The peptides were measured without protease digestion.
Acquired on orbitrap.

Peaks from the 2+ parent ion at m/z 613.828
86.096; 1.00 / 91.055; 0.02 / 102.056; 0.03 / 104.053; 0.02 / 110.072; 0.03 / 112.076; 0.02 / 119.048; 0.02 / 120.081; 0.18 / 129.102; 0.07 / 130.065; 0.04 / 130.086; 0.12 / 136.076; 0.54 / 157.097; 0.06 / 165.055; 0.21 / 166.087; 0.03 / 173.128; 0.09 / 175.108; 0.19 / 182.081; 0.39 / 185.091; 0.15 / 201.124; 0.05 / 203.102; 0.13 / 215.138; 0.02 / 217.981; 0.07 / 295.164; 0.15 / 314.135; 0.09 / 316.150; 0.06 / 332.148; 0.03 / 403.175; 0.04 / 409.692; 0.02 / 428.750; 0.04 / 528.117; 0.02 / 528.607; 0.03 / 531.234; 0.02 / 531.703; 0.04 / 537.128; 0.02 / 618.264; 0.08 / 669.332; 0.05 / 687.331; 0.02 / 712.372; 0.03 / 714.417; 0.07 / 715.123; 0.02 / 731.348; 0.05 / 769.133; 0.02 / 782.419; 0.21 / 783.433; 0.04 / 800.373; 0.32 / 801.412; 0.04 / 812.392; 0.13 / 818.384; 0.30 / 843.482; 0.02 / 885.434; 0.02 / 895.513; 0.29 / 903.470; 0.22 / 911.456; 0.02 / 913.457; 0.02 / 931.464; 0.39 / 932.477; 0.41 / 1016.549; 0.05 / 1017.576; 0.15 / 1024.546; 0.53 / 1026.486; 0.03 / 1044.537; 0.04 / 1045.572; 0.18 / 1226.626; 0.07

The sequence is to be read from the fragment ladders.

A neutral mass of 1225.641 Da follows from the precursor at m/z 613.828 with charge 2+.

y ladder as read from the C-terminus, with water plus a proton (19.018) as the base:
y1 182.081: +163.063 = Y
y2 295.164: +113.083 = L/I
y? 669.332: +374.168 = residues left unassigned
y? 782.419: +113.087 = L/I
y? 895.513: +113.094 = L/I
y? 1024.546: +129.033 = E
Beyond the last y ion, up to the whole peptide (MH+): 202.10 = a gap consistent with T + T

b-ion ladder, read starting at the N-terminus, from a single proton (1.007):
b2 203.102: +202.095 = a gap consistent with A + M, or C + V, or T + T
b3 332.148: +129.046 = E
b? 714.417: +382.269 = residues left unassigned
b? 932.477: +218.060 = a gap consistent with A + M(+15.99), or M + S
b? 1045.572: +113.095 = L/I
Between the last b ion and the whole peptide (MH+ - H2O): 163.07 = Y

Across the two ladders, b 714.417 to the complement of y 669.332: 156.09 = R

These singly charged ions give only part of the sequence: [202.095]ELLR[218.060]LY. Any L could be I.

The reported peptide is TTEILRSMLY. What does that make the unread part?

202.095 = TT (calculated 202.095)
218.060 = SM (calculated 218.073)
Its calculated mass is 1225.638 Da, and the precursor gives 1225.641.

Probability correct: 0.99
Peak labels:
m/z 86.096: immonium L/I
m/z 102.056: immonium E
m/z 104.053: immonium M
m/z 136.076: immonium Y
m/z 175.108: a2
m/z 182.081: y1
m/z 185.091: b2-H2O
m/z 203.102: b2
m/z 295.164: y2
m/z 314.135: b3-H2O
m/z 332.148: b3
m/z 669.332: y5
m/z 714.417: b6
m/z 782.419: y6
m/z 783.433: b7-H2O
m/z 895.513: y7
m/z 932.477: b8
m/z 1017.576: a9
m/z 1024.546: y8
m/z 1045.572: b9